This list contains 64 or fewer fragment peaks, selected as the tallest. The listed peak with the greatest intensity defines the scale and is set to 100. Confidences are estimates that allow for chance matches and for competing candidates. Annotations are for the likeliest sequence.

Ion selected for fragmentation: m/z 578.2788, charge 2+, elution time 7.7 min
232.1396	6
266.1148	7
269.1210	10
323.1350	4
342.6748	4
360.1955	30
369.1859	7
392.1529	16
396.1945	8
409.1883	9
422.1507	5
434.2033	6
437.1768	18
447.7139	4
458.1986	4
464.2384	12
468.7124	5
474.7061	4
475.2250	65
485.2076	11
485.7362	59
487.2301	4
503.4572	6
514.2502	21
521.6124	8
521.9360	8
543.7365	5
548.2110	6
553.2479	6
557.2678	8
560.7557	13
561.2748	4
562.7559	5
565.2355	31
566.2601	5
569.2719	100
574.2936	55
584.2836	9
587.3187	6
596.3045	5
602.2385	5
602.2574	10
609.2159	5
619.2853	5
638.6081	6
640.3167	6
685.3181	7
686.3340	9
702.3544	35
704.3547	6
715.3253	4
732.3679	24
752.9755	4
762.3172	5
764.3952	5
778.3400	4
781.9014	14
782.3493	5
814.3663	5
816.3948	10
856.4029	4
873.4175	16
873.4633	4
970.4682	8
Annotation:
- y2, 232.1396
- b3-NH3, 266.1148
- b4-NH3, 323.1350
- y6-H2O^2, 342.6748
- y3, 360.1955
- b5-NH3, 437.1768
- y4-NH3, 458.1986
- y4, 475.2250
- y9^2, 485.7362
- y10^2, 514.2502
- y5-NH3, 557.2678
- b6-NH3, 565.2355
- precursor-H2O^2, 569.2719
- y5, 574.2936
- y6-NH3, 685.3181
- y6, 702.3544
- b8-H2O, 778.3400
- y7, 816.3948
- y8, 873.4175
- y9, 970.4682
Match: QGPGNQVDQGR 99%
Mods: none; Intensity explained: 61%; Backbone bonds with an ion: 9 of 10; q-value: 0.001; Taxon: Cicer arietinum; Measured neutral mass: 1154.543 Da; Residues whose order the peaks leave open: G10-R11

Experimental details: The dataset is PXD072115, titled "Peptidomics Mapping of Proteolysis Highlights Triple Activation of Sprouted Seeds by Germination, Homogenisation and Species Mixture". Measured on timsTOF Pro.